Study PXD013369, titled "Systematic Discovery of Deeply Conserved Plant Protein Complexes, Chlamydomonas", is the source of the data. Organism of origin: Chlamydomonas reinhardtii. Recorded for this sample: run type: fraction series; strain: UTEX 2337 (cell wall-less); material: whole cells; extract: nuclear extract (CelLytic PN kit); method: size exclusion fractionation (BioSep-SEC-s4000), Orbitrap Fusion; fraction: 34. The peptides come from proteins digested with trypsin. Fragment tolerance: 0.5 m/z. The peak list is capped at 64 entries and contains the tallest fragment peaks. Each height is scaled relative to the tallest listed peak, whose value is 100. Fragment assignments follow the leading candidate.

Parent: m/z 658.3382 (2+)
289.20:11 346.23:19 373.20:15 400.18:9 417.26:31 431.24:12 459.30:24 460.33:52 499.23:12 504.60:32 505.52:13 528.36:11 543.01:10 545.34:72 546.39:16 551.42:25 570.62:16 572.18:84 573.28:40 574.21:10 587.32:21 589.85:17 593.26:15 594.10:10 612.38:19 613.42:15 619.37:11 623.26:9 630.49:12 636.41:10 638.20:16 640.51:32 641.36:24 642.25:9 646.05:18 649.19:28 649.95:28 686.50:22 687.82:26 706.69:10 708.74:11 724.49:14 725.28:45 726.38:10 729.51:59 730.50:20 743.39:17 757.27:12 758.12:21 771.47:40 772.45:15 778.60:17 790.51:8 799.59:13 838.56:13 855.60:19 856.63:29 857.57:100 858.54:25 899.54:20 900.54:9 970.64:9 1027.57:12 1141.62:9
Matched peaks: y2 at 289.20, y3 at 417.26, y4 at 545.34, y6 at 729.51, y7 at 857.57, y8 at 970.64, y9^2 at 551.42, b3 at 346.23, b4 at 459.30, b5 at 587.32, b7 at 771.47, b8 at 899.54, b9 at 1027.57, b10 at 1141.62, y4-17 at 528.36, a4 at 431.24, y4 iso1 at 546.39, y6 iso1 at 730.50, b7 iso1 at 772.45, y7 iso1 at 858.54, b8 iso1 at 900.54
Likeliest peptide: VDMIQAIQQNR
How sure: confident
Precursor mass error: -7.3 ppm
Intensity explained: 40%
Cleavages seen: 8 of 10
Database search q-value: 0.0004
Stretches of unproven order: V1-D2, A6-I7